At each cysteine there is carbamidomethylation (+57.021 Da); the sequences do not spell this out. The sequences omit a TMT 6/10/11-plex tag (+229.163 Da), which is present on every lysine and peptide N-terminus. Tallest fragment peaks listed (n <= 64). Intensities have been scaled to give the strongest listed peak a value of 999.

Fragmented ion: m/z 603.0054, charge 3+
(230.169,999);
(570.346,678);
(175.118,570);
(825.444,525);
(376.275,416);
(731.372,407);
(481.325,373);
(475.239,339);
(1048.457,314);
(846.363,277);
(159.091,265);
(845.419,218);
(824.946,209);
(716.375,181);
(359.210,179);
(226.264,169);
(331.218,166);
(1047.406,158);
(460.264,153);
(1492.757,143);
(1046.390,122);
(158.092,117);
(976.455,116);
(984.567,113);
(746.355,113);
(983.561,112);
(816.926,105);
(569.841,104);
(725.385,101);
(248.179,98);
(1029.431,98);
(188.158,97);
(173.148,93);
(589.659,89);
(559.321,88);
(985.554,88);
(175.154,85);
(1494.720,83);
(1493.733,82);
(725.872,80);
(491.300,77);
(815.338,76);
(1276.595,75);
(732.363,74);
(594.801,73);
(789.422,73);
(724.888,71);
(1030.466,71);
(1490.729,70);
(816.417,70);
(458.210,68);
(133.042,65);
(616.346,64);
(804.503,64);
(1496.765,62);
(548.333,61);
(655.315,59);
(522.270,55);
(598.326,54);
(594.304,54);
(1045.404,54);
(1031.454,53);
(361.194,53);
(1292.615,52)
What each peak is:
ion	m/z
tag ion	230.169
y1+	376.275
y4++	481.325
b5+	846.363
b8++	716.375
b1+	359.210
a1+	331.218
y2+	491.300
Peptide call: ENEEDLKDK (prob. 95%)
PTMs: only the fixed ones; Precursor mass error: -2.0 ppm; Cleavages seen: 4 of 8; Protein: Dynein axonemal assembly factor 5 (DNAAF5, Q86Y56); Protein's organism: Homo sapiens; Neutral mass: 1805.994 Da; Order taken from the database: N2-D5, L6-K7

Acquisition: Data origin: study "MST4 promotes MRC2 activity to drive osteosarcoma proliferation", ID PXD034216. Derived from Homo sapiens. Recorded for this sample: strain: SaOS-2; material: osteosarcoma cells; tmt mix: MST4 overexpression and empty vector control, three replicates each. Proteins were digested with trypsin. Instrument = Orbitrap Fusion; fragmentation = HCD.